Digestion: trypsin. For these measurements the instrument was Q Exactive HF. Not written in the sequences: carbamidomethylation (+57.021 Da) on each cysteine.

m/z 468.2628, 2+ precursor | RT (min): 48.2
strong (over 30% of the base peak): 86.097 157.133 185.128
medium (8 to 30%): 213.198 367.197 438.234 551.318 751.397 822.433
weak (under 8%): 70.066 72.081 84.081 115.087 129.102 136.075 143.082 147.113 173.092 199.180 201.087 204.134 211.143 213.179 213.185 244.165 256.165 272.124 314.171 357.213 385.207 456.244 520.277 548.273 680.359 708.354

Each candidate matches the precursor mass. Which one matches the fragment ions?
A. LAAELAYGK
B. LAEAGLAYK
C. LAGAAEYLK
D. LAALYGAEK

LAAELAYGK, candidate A. Matched b and y fragment ions: 11 for A, 7 for B, 4 for C and 6 for D.

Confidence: confident
Peak labels: 84.08 imm. K-NH3, 86.10 imm. L/I, 115.09 int(AA-CO), 129.10 y1-H2O, 136.08 imm. Y, 143.08 int(AA), 147.11 y1, 157.13 a2, 173.09 int(AE-CO), 185.13 b2, 201.09 int(AE), 204.13 y2, 256.17 b3, 272.12 int(AAE), 314.17 int(AEL), 357.21 a4, 367.20 y3, 385.21 b4, 438.23 y4, 551.32 y5, 680.36 y6, 751.40 y7, 822.43 y8